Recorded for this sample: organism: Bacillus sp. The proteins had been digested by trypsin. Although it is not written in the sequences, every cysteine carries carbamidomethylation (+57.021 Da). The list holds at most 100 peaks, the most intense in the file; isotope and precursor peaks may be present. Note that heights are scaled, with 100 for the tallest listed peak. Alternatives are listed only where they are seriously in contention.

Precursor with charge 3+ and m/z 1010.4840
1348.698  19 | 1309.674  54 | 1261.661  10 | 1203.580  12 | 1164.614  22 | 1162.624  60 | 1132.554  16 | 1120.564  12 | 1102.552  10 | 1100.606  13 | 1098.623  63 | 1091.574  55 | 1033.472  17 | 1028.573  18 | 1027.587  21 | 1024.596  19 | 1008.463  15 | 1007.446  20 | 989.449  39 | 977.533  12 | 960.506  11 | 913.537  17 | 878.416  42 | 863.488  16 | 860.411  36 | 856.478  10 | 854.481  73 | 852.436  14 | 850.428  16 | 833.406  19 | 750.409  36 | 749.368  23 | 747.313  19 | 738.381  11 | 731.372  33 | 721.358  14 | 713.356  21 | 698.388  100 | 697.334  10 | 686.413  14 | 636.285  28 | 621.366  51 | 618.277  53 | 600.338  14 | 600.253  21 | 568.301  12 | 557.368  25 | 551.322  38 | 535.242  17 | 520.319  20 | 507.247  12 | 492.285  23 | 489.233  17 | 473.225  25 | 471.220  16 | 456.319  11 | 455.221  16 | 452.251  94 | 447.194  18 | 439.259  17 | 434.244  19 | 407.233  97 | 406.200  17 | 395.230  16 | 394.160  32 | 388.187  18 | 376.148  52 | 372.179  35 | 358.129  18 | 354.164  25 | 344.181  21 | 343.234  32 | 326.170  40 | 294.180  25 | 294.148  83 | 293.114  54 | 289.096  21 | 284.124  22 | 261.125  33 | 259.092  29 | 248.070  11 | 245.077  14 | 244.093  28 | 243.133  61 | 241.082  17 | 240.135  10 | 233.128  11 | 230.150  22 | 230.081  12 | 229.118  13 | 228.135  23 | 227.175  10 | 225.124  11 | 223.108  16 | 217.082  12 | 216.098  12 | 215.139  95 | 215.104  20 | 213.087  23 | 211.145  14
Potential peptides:
1) EIYETLEEIADSCQSVANNLETIIM(ox)K - 99%
Modified residues: oxidation on M25
Explained intensity: 50%
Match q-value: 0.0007
Precursor neutral mass: 3028.430 Da
Interpreted peaks:
y2 +M(ox)K	294.148
y3 +I	407.233
y4 +I	520.319
y5 +T	621.366
y6 +E	750.409
y7 +L	863.488
y8 +N	977.533
y9 +N	1091.574
y10 +A	1162.624
y11 +V	1261.661
y12 +S	1348.698
b2 +EI	243.133
b3 +Y	406.200
b4 +E	535.242
b5 +T	636.285
b6 +L	749.368
b7 +E	878.416
b8 +E	1007.446
y2-CH4SO	230.150
y3-CH4SO	343.234
y4-CH4SO	456.319
y5-CH4SO	557.368
y8-CH4SO	913.537
y8-NH3	960.506
b2-H2O	225.124
b3-H2O	388.187
b5-H2O	618.277
b6-H2O	731.372
b7-H2O	860.411
b8-H2O	989.449
b9-H2O	1102.552
a2	215.139
a4	507.247
internal-ETL-H2O	326.170
internal-ETL	344.181
internal-LEE-H2O	354.164
internal-LEE	372.179
internal-YET-H2O	376.148
internal-YET	394.160
internal-NNLE	471.220
internal-ETLE	473.225